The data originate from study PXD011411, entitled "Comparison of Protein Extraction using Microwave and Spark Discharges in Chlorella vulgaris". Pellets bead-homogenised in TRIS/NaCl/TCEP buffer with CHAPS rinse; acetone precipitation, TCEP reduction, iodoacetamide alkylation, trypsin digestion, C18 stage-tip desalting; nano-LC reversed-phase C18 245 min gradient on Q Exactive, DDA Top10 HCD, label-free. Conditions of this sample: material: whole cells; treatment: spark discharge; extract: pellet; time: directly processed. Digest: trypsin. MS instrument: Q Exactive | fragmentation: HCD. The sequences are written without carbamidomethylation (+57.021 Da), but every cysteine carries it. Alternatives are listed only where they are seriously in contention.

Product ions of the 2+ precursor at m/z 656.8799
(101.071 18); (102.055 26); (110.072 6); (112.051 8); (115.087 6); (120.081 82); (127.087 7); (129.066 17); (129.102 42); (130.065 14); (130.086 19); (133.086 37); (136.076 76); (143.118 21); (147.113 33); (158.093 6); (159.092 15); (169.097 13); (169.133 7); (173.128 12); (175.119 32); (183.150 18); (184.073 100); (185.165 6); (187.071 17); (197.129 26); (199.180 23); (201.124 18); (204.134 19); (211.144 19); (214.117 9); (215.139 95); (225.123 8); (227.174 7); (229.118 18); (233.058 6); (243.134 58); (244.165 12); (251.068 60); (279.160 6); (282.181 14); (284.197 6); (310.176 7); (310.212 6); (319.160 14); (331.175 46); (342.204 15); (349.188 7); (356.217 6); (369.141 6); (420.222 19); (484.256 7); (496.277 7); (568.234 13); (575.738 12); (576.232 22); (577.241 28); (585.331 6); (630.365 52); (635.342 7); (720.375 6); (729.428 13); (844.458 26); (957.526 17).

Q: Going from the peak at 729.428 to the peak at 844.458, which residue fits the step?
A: The peaks are 115.030 apart, matching aspartate (D) with residue mass 115.027.

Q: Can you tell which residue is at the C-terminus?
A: It is lysine (K).

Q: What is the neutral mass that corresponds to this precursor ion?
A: Neutral mass: 1311.745 Da; formula: (m/z − 1.00728) × 2.

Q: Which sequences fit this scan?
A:
* EIIIDVPLAW(ox)K	90%

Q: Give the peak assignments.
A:
- y1, 147.113
- y2, 349.188
- y3, 420.222
- y5, 630.365
- y6, 729.428
- y7, 844.458
- b2, 243.134
- b3, 356.217
- y1-H2O, 129.102
- y1-NH3, 130.086
- y2-H2O, 331.175
- b2-H2O, 225.123
- a1, 102.055
- a2, 215.139
- internal PLA, 282.181
- internal VPL, 310.212
- internal IID, 342.204
- internal PLAW(ox), 484.256
- imm W, 159.092